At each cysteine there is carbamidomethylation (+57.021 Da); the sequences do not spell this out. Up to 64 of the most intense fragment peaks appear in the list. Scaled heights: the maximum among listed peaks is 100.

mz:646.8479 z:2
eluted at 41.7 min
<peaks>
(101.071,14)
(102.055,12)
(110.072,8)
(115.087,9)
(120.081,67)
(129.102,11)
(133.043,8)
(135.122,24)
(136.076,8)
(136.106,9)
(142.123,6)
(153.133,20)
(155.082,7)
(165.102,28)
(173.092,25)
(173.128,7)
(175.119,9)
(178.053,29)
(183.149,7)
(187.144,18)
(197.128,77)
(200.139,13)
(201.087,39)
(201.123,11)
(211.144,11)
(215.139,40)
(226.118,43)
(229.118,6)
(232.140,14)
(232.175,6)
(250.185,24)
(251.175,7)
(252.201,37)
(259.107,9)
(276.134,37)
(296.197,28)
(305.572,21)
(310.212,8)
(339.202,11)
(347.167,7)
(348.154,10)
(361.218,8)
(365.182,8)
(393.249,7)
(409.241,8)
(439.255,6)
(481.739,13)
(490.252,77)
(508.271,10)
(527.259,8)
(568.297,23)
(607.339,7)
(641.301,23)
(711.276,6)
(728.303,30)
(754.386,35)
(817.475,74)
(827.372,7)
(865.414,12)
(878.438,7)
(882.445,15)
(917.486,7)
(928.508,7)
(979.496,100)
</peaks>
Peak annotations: {"imm. Q": 101.071, "imm. C(cam)": 133.043, "y1-H2O": 135.122, "y1-NH3": 136.106, "y1": 153.133, "int(TV-CO)": 173.128, "a2": 187.144, "b2-H2O": 197.128, "int(TV)": 201.123, "b2": 215.139, "int(PQ)": 226.118, "y2": 252.201, "b3-H2O": 296.197, "int(PQI)": 339.202, "b4-H2O": 393.249, "y8-NH3^2": 481.739, "y8^2": 490.252, "y4": 527.259, "y5": 641.301, "int(PQINCD)": 728.303, "y6": 754.386, "y7-NH3": 865.414, "y7": 882.445, "y8": 979.496}
Possible sequences:
1. LTVPQINCDVK(+6): 0.90
Mods: a heavy SILAC label on K11; Formula: C49[13C]6H95N15O18S; Precursor mass error: -6.9 ppm; Bond coverage: 8 of 10; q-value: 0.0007; Organism: Mus musculus; Neutral mass: 1291.681 Da

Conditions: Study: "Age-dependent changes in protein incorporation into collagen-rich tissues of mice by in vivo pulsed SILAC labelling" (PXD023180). Sample source (organism): Mus musculus. Conditions of this sample: treatment: pulsed SILAC heavy lysine diet. Proteolysis: trypsin. How were the ions fragmented? By HCD.